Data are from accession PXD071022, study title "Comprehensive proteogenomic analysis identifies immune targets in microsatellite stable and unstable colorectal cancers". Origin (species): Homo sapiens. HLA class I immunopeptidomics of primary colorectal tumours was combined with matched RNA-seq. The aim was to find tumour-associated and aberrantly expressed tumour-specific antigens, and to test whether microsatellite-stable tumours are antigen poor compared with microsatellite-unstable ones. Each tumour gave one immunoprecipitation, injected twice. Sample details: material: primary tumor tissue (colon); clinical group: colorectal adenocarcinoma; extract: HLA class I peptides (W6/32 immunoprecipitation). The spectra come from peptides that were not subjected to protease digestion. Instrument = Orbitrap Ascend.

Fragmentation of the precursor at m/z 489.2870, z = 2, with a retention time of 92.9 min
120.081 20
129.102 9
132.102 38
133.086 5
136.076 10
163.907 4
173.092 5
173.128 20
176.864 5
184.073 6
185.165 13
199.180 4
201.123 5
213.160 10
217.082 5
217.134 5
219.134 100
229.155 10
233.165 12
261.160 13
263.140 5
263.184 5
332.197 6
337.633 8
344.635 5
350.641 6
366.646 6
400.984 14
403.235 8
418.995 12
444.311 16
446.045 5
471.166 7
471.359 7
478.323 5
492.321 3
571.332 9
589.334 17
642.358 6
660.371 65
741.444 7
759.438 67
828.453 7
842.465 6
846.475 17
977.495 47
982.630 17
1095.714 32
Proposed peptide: KEAFLAVSL
P(correct): 98%
Error: +0.1 ppm
Intensity explained: 52%
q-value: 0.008
From protein: Phospholipid phosphatase 4 (PLPP4, Q5VZY2)
Residues: 81-89
Taxon: Homo sapiens
Residues whose order the peaks leave open: K1-L5
Labelled peaks: 132.102 = y1, 219.134 = y2, 589.334 = b5, 660.371 = b6, 759.438 = b7, 846.475 = b8, 201.123 = y2-H2O, 642.358 = b6-H2O, 233.165 = internal-FL-CO, 261.160 = internal-FL, 332.197 = internal-AFL, 403.235 = internal-AFLA, 120.081 = immonium F